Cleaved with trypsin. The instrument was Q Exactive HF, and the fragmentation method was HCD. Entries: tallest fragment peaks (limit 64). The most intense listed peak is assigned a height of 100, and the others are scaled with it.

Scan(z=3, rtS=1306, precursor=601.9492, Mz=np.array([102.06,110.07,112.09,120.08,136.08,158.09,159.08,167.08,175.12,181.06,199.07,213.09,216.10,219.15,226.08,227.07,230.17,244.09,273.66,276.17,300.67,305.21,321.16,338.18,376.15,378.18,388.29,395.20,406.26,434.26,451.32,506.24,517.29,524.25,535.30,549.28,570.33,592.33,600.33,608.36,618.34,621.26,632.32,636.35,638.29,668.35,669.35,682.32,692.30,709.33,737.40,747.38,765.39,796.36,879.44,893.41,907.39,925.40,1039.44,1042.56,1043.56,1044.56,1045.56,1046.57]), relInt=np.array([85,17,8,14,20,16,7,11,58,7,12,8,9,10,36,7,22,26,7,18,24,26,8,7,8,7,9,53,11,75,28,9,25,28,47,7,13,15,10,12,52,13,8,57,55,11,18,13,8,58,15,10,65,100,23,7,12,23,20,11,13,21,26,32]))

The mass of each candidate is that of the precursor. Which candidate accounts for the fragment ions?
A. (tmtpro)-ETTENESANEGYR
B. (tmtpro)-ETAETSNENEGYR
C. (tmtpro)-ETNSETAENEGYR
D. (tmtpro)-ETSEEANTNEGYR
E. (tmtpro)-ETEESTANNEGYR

Answer: A, (tmtpro)-ETTENESANEGYR. b and y ions matched to peaks: 14 for A, 7 for B, 7 for C, 7 for D and 8 for E.

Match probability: 99%
Fragment assignments: y7 at 796.36, imm. E at 102.06, b1 at 434.26, b4 at 765.39, y6 at 709.33, y1 at 175.12, b3 at 636.35, y5 at 638.29, y3 at 395.20, b3-H2O at 618.34, b2 at 535.30, int EN-H2O at 226.08, y4 at 524.25, cleaved tag at 305.21, int EN at 244.09, b2-H2O at 517.29, b5 at 879.44, y8 at 925.40, imm. Y at 136.08, y9 at 1039.44, y1-NH3 at 158.09, a4 at 737.40, y5-NH3 at 621.26, a3 at 608.36, y8-H2O at 907.39, a1 at 406.26, b4-H2O at 747.38, int EN-CO at 216.10, y4-H2O at 506.24, y2-NH3 at 321.16, y6-NH3 at 692.30, imm. R-NH3 at 112.09, y2 at 338.18, y3-NH3 at 378.18, int SA at 159.08